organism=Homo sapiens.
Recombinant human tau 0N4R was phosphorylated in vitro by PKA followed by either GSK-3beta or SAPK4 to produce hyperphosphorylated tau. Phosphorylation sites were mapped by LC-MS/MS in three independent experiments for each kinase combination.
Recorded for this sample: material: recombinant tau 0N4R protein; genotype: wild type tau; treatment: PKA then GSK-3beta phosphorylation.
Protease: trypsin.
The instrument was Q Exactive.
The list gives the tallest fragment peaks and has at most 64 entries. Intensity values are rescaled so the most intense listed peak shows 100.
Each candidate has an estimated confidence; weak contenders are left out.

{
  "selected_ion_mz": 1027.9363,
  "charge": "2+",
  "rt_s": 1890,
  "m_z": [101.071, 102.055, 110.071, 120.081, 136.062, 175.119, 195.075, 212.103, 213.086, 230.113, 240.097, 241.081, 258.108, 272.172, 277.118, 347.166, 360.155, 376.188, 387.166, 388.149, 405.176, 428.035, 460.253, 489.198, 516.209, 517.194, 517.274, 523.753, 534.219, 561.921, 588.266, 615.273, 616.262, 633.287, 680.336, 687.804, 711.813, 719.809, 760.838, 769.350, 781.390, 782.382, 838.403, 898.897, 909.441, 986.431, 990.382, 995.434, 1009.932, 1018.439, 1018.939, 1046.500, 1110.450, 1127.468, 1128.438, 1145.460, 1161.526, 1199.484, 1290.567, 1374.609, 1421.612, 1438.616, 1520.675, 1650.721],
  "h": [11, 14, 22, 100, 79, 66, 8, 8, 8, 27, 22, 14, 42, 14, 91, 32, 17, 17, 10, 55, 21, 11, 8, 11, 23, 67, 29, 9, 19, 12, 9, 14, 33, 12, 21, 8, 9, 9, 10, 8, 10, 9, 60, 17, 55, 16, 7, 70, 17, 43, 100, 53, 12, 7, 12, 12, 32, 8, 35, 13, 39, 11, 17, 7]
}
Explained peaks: 101.07 (a1) | 102.06 (immonium E) | 110.07 (immonium H) | 120.08 (immonium F) | 175.12 (y1) | 230.11 (a2) | 240.10 (b2-H2O) | 241.08 (b2-NH3) | 258.11 (b2) | 277.12 (int. EF) | 347.17 (y3) | 376.19 (int. FEV) | 387.17 (b3-H2O) | 388.15 (b3-NH3) | 405.18 (b3) | 460.25 (y4) | 489.20 (int. EVME) | 516.21 (b4-H2O) | 517.19 (b4-NH3) | 517.27 (y5) | 523.75 (y10(2+)) | 534.22 (b4) | 615.27 (b5-H2O) | 616.26 (b5-NH3) | 633.29 (b5) | 680.34 (y6) | 760.84 (y14(2+)) | 781.39 (y7) | 838.40 (y8) | 898.90 (y16(2+)) | 909.44 (y9) | 990.38 (b8-H2O) | 1018.44 (parent-H2O(2+)) | 1018.94 (parent-NH3(2+)) | 1046.50 (y10) | 1128.44 (b9-NH3) | 1145.46 (b9) | 1161.53 (y11) | 1290.57 (y12) | 1421.61 (y13) | 1520.68 (y14)
Proposed peptide: QEFEVMEDHAGTYGLGDR with an M+1 precursor (confidence 90%)
Molecular formula: C87H128N24O32S | Monoisotopic mass: 2052.8847 Da | Backbone bonds with an ion: 15 of 17 | Protein's organism: Homo sapiens | Order taken from the database: Q1-E2, G16-D17